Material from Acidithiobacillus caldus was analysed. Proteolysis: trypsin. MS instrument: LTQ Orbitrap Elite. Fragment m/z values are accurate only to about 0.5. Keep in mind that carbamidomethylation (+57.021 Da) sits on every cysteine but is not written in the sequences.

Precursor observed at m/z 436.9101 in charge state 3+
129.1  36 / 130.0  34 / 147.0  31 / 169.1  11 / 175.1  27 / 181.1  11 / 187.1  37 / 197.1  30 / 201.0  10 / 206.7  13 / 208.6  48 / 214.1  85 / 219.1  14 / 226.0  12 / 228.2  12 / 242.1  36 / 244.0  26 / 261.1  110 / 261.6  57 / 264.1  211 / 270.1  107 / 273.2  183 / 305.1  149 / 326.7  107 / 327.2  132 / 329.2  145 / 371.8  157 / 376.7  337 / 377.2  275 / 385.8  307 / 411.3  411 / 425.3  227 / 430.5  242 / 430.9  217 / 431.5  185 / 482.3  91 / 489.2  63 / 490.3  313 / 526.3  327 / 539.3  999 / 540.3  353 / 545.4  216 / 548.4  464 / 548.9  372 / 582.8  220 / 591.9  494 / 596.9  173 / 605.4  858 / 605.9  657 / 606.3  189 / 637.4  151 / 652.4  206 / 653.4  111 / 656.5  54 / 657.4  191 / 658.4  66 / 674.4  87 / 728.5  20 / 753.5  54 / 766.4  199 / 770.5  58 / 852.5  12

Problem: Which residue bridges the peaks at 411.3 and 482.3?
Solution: Difference 71.0, in line with alanine (A) (residue mass 71.0).

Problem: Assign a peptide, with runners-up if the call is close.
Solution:
#1 VNDKVTLGATYK - confident, 99%

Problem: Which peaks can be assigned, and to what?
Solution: y5 at 539.3; y11^2 at 605.4; y10^2 at 548.4; y3 at 411.3; y5 13C at 540.3; b7-H2O^2 or y7^2 at 376.7; b7^2 at 385.8; precursor-H2O^3 at 430.9; y6 at 652.4; b6 at 657.4; b3 or b6^2 at 329.2; y6 13C at 653.4; y6^2 at 326.7; y4 at 482.3; b2 at 214.1; b6 13C at 658.4; b7 at 770.5; y7 at 753.5; y1-H2O at 129.1; y1 at 147.0; y8 at 852.5